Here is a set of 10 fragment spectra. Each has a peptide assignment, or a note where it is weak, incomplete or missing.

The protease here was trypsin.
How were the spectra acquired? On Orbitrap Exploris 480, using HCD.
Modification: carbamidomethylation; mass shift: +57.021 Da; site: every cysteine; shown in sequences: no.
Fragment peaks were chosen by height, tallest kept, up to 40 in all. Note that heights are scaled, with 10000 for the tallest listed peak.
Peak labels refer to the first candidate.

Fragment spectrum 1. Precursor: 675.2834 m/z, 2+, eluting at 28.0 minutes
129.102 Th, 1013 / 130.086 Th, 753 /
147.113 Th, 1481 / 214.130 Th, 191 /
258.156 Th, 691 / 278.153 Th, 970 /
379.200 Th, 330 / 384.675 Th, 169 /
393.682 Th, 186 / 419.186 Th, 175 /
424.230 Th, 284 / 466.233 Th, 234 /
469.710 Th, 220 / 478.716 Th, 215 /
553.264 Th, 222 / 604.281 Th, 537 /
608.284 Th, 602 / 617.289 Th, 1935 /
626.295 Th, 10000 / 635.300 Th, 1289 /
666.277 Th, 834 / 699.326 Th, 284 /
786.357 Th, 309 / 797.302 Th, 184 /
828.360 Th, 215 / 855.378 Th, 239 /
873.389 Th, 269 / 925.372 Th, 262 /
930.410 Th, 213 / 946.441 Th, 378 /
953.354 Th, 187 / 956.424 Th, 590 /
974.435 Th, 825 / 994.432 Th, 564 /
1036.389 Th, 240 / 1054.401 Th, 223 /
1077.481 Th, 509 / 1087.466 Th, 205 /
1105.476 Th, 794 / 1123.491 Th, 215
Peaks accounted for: y_1 (147.113), y_2 (278.153), y_3 (379.200), y_4 (466.233), y_5 (553.264), y_8 (828.360), b_2 (258.156), b_7 (797.302), y_1-H2O (129.102), y_1-NH3 (130.086), y_10-H3PO4 (994.432), b_4-H3PO4 (424.230), b_7-H3PO4 (699.326), b_8-H3PO4 (786.357), b_8-H3PO4^2 (393.682), b_9-H3PO4 (873.389), b_9-H2O (953.354), b_10-H3PO4 (974.435), b_10-H2O (1054.401), b_11-H3PO4 (1105.476), parent-H3PO4^2 (626.295), parent-H2O^2 (666.277)
Top hit: RTPS[Phospho]SGMSSTMK
P(correct): 95%
Other possibilities: none in contention

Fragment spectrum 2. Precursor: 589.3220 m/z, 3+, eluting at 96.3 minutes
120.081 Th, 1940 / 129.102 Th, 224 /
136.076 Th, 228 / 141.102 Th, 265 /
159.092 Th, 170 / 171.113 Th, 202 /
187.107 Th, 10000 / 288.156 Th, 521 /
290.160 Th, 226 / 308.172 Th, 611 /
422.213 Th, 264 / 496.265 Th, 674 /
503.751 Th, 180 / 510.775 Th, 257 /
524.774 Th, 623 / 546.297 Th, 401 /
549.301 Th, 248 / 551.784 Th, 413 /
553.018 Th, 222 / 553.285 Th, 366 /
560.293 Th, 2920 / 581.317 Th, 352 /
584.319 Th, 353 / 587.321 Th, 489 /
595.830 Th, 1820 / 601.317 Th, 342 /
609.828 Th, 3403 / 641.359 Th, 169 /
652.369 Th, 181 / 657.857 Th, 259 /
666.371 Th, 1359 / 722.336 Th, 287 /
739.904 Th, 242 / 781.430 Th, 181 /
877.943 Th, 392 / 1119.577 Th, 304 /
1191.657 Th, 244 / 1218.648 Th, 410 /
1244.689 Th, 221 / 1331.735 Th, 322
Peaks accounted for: y_2 (187.107), y_3 (288.156), b_2 (171.113), b_3 (308.172), b_4 (422.213), b_6 (722.336), b_8^2 (496.265), b_9 (1119.577), b_9^2 (560.293), b_10 (1218.648), b_10^2 (609.828), b_11 (1331.735), b_11^2 (666.371), b_12^2 (739.904), b_3-H2O (290.160), b_9-NH3^2 (551.784), b_10-NH3^2 (601.317), b_11-NH3^2 (657.857), b_13-H2O^2 (781.430), immonium F (120.081), immonium W (159.092)
Top hit: LGHNNWLRQVLFTPA
P(correct): 99%
Other possibilities: none in contention

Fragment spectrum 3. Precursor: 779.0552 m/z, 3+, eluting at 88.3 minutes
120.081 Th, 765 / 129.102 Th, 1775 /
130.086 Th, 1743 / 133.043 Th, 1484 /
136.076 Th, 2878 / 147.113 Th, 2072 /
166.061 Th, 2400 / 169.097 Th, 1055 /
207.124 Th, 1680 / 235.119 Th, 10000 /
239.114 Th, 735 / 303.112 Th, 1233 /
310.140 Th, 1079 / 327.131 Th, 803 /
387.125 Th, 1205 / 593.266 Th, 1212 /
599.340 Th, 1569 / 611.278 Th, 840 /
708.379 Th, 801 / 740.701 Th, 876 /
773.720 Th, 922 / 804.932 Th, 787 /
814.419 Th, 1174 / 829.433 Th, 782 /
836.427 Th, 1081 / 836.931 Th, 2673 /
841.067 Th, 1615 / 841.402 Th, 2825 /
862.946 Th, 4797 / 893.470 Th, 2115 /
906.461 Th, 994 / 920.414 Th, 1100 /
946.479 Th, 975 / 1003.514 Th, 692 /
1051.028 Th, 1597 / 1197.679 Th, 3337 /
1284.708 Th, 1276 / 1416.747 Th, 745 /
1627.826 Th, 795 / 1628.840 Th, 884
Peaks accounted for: y_1 (147.113), y_9 (1197.679), y_9^2 (599.340), y_10 (1284.708), y_11^2 (708.379), y_13 (1627.826), y_13^2 (814.419), y_14^2 (862.946), y_15^2 (906.461), y_18^2 (1051.028), b_2 (235.119), b_6 (611.278), b_9 (920.414), y_1-H2O (129.102), y_1-NH3 (130.086), b_6-H2O (593.266), a_2 (207.124), HT internal (239.114), PPD internal (310.140), immonium F (120.081), immonium Y (136.076), y_13 isotope (1628.840)
Top hit: PHTTSSPPDMSPFFLRQYVK
P(correct): 90%
Other possibilities: none in contention

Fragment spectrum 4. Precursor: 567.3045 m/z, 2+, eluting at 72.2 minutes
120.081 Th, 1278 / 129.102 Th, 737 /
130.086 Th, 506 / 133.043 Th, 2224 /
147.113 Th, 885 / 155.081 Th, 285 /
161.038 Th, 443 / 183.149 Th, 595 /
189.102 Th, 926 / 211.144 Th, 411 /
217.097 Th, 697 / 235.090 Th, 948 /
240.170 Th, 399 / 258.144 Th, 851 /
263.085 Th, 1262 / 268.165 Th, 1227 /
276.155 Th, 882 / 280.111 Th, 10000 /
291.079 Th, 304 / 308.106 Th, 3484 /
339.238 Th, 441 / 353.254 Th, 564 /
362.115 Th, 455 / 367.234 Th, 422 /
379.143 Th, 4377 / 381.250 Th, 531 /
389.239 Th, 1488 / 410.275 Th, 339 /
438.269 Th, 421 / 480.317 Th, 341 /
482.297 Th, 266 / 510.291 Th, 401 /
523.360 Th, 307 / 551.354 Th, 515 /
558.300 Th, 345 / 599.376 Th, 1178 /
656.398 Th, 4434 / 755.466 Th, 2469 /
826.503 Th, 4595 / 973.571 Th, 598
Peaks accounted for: y_1 (147.113), y_2 (276.155), y_3 (389.239), y_5 (599.376), y_6 (656.398), y_7 (755.466), y_8 (826.503), y_9 (973.571), b_2 (308.106), b_3 (379.143), y_1-H2O (129.102), y_1-NH3 (130.086), y_2-H2O (258.144), a_1 (133.043), a_2 (280.111), parent-H2O^2 (558.300), GP internal (155.081), PI-CO internal (183.149), PI internal (211.144), GPI internal (268.165), VGPI internal (367.234), GPII internal (381.250), immonium F (120.081)
Top hit: CFAVGPIIEK
P(correct): 99%
Other possibilities: none in contention

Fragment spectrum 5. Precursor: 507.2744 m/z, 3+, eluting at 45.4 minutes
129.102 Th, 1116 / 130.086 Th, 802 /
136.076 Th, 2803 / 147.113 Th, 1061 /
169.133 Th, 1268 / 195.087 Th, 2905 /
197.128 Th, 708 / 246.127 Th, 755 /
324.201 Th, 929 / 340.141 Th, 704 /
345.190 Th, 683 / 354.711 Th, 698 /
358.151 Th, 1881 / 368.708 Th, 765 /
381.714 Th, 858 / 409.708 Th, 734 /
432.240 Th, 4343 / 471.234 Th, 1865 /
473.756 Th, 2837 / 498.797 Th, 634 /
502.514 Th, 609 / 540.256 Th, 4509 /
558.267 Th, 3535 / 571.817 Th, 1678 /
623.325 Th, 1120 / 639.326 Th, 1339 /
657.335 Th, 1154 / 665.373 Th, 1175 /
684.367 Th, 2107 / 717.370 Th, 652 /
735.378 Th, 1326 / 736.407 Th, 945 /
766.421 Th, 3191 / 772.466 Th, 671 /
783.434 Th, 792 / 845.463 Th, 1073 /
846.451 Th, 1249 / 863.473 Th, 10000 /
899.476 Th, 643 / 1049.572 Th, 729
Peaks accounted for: y_1 (147.113), y_5 (665.373), y_6 (766.421), y_7 (863.473), y_7^2 (432.240), y_9 (1049.572), b_2 (195.087), b_3 (358.151), b_4 (471.234), b_5 (558.267), b_6 (657.335), y_1-H2O (129.102), y_1-NH3 (130.086), y_7-H2O (845.463), y_7-NH3 (846.451), b_3-H2O (340.141), b_5-H2O (540.256), b_6-H2O (639.326), VP-CO internal (169.133), VP internal (197.128), PTARQY internal (717.370), immonium Y (136.076)
Top hit: HGYLSVPTARQYK
P(correct): 99%
Other possibilities: none in contention

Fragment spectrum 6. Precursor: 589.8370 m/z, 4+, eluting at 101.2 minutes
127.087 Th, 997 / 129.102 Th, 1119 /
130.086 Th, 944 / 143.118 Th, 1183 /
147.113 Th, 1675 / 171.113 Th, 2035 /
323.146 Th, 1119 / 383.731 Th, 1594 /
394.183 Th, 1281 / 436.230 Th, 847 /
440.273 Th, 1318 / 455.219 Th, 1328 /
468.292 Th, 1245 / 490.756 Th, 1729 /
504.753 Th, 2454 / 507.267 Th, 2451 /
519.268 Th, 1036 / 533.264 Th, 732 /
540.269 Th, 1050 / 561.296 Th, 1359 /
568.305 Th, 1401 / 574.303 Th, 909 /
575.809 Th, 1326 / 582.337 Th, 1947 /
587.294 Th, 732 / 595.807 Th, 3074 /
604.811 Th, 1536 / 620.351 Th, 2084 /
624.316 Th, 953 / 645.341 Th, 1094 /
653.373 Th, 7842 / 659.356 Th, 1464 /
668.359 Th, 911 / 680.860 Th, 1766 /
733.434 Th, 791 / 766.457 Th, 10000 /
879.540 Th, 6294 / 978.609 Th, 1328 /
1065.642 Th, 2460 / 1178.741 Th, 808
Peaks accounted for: y_1 (147.113), y_4 (468.292), y_5 (582.337), y_6 (653.373), y_7 (766.457), y_7^2 (383.731), y_8 (879.540), y_8^2 (440.273), y_9 (978.609), y_10 (1065.642), b_2 (171.113), b_11^2 (540.269), y_1-H2O (129.102), y_1-NH3 (130.086), b_14-H2O^2 (680.860), a_2 (143.118), GHQ internal (323.146), ANHA internal (394.183), LANH internal (436.230)
Top hit: LGPGK[Carbamyl]GHQGFGVLSVILANHAIK
P(correct): 60%
Other possibilities: [Carbamyl]-LGPGKGHQGFGVLSVILANHAIK (30%)
The doubt is over which residue is modified.

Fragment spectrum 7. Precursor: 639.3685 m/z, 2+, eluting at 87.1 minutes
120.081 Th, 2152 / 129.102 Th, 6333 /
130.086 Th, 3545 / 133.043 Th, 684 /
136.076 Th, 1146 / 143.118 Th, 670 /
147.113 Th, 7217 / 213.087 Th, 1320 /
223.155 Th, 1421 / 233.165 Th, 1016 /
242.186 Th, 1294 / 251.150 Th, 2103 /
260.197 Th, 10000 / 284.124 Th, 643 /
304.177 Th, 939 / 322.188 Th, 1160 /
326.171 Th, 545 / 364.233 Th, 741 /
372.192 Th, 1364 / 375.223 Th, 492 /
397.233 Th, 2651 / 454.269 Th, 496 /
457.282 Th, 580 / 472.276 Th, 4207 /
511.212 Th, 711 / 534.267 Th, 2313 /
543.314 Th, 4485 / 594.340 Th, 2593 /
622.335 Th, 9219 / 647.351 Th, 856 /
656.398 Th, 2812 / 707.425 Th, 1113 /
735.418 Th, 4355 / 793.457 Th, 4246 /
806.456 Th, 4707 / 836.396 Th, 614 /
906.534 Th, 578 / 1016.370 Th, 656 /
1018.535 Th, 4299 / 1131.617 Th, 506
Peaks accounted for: y_1 (147.113), y_2 (260.197), y_3 (375.223), y_4 (472.276), y_5 (543.314), y_6 (656.398), y_7 (793.457), y_7^2 (397.233), y_8 (906.534), b_3 (372.192), b_5 (622.335), b_6 (735.418), b_7 (806.456), b_9 (1018.535), b_10 (1131.617), y_1-H2O (129.102), y_1-NH3 (130.086), y_2-H2O (242.186), y_4-H2O (454.269), a_5 (594.340), a_6 (707.425), PD internal (213.087), IH-CO internal (223.155), IH internal (251.150), APD internal (284.124), HIA internal (322.188), PDL internal (326.171), LIH internal (364.233), immonium F (120.081)
Top hit: [Glu->pyro-Glu]-EFLIHIAPDLK
P(correct): 75%
Other possibilities: something else (25%)

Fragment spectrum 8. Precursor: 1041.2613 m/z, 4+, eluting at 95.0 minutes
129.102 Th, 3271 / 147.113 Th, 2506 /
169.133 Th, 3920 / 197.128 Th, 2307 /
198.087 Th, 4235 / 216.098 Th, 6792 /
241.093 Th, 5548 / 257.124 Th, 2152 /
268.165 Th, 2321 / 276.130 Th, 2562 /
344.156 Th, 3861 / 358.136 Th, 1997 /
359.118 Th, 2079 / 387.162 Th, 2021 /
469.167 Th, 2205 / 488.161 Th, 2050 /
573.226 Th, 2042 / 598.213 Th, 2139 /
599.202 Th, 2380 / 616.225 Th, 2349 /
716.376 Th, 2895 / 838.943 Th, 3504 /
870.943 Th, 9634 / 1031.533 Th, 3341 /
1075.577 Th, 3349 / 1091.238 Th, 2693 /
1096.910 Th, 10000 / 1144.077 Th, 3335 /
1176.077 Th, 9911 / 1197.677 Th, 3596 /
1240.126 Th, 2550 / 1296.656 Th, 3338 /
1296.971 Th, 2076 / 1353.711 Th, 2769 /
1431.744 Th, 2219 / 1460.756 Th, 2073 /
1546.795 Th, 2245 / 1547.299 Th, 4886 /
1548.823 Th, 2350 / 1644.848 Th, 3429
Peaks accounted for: no assignments
Top hit: unidentified

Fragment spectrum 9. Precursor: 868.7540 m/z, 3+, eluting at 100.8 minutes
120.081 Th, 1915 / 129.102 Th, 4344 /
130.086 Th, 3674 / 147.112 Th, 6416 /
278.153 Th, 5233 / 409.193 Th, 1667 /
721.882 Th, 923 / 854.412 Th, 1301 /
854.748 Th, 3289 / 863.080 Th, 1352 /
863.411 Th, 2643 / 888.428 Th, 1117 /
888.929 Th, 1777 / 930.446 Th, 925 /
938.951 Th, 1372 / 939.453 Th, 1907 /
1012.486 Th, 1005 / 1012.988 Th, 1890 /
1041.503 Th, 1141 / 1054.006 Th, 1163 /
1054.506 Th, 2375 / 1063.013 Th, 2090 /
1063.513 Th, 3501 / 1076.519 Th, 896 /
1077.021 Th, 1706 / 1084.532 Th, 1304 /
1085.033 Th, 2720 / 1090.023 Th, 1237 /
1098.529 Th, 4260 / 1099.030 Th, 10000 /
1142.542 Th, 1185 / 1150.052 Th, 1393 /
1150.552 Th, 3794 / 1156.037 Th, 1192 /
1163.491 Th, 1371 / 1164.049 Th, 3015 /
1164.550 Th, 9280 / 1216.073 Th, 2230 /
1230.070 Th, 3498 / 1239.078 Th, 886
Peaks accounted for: no assignments
Top hit: no peptide assigned

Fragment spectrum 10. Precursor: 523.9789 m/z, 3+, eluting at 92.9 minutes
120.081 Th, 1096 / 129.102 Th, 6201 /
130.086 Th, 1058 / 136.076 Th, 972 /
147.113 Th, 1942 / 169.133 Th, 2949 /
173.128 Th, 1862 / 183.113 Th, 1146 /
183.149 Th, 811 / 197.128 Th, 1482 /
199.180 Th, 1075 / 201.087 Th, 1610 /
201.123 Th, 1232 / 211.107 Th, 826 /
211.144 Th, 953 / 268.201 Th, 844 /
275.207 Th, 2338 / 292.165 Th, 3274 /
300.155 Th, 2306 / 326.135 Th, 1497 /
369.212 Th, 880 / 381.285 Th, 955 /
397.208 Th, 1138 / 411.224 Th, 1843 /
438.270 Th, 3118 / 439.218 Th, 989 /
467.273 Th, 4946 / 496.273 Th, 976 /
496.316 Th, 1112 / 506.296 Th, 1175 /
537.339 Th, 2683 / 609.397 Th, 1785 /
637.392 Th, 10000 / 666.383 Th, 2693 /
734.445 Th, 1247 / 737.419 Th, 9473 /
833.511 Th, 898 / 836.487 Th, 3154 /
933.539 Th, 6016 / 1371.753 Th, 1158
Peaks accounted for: y_1 (147.113), y_2 (275.207), y_3 (438.270), y_4 (537.339), y_5 (666.383), y_6 (737.419), y_6^2 (369.212), y_7 (836.487), y_8 (933.539), y_8^2 (467.273), b_6 (637.392), b_7 (734.445), b_8 (833.511), y_1-H2O (129.102), y_1-NH3 (130.086), b_5-H2O (506.296), a_2 (199.180), a_6 (609.397), PV-CO internal (169.133), IS-CO internal (173.128), LD[Dehydrated]-CO internal (183.113), LP-CO internal (183.149), PV internal (197.128), AE internal (201.087), IS internal (201.123), LD[Dehydrated] internal (211.107), LP internal (211.144), YK internal (292.165), VAE internal (300.155), PVAE internal (397.208), ISLD[Dehydrated] internal (411.224), PVAEV internal (496.273), immonium Y (136.076)
Top hit: IISLD[Dehydrated]LPVAEVYKK
P(correct): 50%
Other possibilities: IIS[Dehydrated]LDLPVAEVYKK (35%); something else (15%)
The doubt is over which residue is modified.